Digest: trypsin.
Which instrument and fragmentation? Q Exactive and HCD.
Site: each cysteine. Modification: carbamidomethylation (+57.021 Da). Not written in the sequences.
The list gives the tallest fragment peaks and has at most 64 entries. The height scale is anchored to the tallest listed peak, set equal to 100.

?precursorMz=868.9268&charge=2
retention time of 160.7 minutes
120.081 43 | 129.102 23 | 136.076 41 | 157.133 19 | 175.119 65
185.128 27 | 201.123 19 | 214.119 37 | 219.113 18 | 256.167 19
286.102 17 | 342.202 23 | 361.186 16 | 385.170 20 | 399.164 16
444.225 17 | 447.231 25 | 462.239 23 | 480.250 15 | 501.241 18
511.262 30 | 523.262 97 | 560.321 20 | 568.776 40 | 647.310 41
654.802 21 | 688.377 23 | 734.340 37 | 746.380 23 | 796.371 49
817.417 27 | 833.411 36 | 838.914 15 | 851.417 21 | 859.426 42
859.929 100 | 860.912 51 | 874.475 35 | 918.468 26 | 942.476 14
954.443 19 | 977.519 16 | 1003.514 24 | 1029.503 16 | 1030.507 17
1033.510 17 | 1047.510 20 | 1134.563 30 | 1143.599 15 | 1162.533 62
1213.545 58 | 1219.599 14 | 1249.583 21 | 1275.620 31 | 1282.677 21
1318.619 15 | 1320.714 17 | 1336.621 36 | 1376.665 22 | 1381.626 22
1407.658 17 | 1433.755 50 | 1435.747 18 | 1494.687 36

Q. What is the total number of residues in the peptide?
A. 17 amino acid residues.

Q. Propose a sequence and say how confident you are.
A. VNFTIDETAVAEGGSAR
Match confidence: 99%

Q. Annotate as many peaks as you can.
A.
F immonium: 120.081
y1: 175.119
b2: 214.119
b3: 361.186
b4-H2O: 444.225
y5: 447.231
b4: 462.239
y7: 647.310
y8: 746.380
y9: 817.417
precursor-H2O^2+: 859.929
y10: 918.468
y11-H2O: 1029.503
y11-H2O isotope: 1030.507
y11: 1047.510
y12: 1162.533
y13: 1275.620
y14: 1376.665
Probable second peptide in the scan: FPSASDMESVQGSIQR/2 at m/z 869.90, with y6 688.377, y8 874.475, y9 1003.514, y10 1134.563, y11 1249.583, y12 1336.621, y13 1407.658, y14 1494.687